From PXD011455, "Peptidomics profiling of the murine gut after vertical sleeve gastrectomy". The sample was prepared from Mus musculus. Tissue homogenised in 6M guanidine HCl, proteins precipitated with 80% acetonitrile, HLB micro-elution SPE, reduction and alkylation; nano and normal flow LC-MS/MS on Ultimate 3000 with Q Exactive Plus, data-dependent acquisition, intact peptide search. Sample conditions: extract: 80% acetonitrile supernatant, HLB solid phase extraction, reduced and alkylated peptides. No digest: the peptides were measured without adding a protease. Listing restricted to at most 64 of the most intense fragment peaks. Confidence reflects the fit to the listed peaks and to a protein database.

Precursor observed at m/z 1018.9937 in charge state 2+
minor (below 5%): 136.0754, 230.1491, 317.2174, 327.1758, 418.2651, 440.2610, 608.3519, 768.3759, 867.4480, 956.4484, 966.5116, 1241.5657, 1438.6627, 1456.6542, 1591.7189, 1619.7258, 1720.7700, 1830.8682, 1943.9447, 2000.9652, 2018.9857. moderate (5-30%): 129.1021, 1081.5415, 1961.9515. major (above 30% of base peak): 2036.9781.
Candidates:
#1 (ac)-AGRLPAC(cam)VVDC(cam)GTGYTKLG, 0.99
Matched intensity: 90%; Bonds covered: 12 of 18; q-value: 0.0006; Protein's organism: Mus musculus; Precursor neutral mass: 2035.973 Da; Order taken from the database: A1-R3, P5-A6, G12-G14, K17-L18
Assigned peaks:
- imm(Y), 136.08
- y3, 317.22
- b3, 327.18
- y4, 418.27
- b4, 440.26
- b6, 608.35
- b7, 768.38
- b8, 867.45
- y9, 956.45
- b9, 966.51
- b10, 1081.54
- b11, 1241.57
- b14-H2O, 1438.66
- b14, 1456.65
- b15, 1619.73
- b16, 1720.77
- b17-H2O, 1830.87
- b18-H2O, 1943.94
- b18, 1961.95
- precursor, 2036.98